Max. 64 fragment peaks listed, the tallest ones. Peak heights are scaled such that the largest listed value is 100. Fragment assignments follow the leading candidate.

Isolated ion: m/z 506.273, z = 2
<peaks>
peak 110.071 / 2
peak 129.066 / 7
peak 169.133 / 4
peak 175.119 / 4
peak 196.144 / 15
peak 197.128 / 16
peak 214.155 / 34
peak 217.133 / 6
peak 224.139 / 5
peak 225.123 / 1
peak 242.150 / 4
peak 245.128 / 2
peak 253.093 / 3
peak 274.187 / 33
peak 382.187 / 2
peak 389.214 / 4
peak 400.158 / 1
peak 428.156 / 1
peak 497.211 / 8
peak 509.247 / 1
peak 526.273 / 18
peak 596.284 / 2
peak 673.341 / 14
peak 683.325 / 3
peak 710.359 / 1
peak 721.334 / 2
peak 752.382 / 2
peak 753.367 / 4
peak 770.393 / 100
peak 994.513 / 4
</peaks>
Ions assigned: y6 at 770.393, a2 at 214.155, y2 at 274.187, y4 at 526.273, y5 at 673.341, int PFHD at 497.211, int PF-CO at 217.133, b2-H2O at 224.139, y3 at 389.214, b2 at 242.150, y1 at 175.119, y6-NH3 at 753.367, int HD at 253.093, immonium H at 110.071, b6-NH3 at 721.334, int PFHDV at 596.284, int PFH at 382.187, y6-H2O at 752.382, int PF at 245.128, y4-NH3 at 509.247, int FHD at 400.158, b2-NH3 at 225.123
Candidate: QIPFHDVR
Posterior probability: 99%
Calculated mass: 1010.5298 Da
Intensity explained: 84%
Bonds covered: 6 of 7
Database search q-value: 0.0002
Measured neutral mass: 1010.531 Da
Stretches of unproven order: Q1-I2

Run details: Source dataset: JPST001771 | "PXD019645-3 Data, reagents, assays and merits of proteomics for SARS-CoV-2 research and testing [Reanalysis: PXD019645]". Conditions of this sample: material: cells. The digest was prepared with trypsin. Measurements were performed with Orbitrap Fusion Lumos as the instrument.